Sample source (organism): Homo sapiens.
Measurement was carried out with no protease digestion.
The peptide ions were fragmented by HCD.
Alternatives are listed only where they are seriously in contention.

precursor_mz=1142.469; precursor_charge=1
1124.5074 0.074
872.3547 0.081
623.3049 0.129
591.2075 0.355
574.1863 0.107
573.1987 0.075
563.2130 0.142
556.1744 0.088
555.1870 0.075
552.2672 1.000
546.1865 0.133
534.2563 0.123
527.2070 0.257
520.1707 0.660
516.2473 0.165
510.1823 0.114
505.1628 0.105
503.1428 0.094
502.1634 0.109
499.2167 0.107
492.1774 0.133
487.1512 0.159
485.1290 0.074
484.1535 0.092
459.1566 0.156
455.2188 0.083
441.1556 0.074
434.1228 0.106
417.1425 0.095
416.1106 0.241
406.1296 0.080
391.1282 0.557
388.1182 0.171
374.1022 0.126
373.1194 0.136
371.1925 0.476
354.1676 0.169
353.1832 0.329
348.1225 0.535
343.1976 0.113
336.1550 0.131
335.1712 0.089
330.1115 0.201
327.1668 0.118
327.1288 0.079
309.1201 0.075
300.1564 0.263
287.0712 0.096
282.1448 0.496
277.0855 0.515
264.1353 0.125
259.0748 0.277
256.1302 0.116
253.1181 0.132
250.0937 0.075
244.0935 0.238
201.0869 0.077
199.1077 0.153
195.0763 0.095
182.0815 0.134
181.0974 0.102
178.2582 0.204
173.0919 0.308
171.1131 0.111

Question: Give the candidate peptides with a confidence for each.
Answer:
* NEM(+15.99)EAPTTAY (0.99)

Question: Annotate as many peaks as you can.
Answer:
- y1, 182.0815
- b2, 244.0935
- y2, 253.1181
- int PTT-H2O, 282.1448
- int PTT, 300.1564
- b3-CH4SO, 327.1288
- int M(+15.99)EA-H2O, 330.1115
- y3-H2O, 336.1550
- int M(+15.99)EA, 348.1225
- y3, 354.1676
- int APTT, 371.1925
- int EM(+15.99)E-H2O, 388.1182
- b3, 391.1282
- int EM(+15.99)E, 406.1296
- y4, 455.2188
- a4, 492.1774
- b4, 520.1707
- b5-CH4SO, 527.2070
- y5-H2O, 534.2563
- y5, 552.2672
- a5, 563.2130
- b5-H2O, 573.1987
- b5-NH3, 574.1863
- b5, 591.2075
- y6, 623.3049
- b8-H2O, 872.3547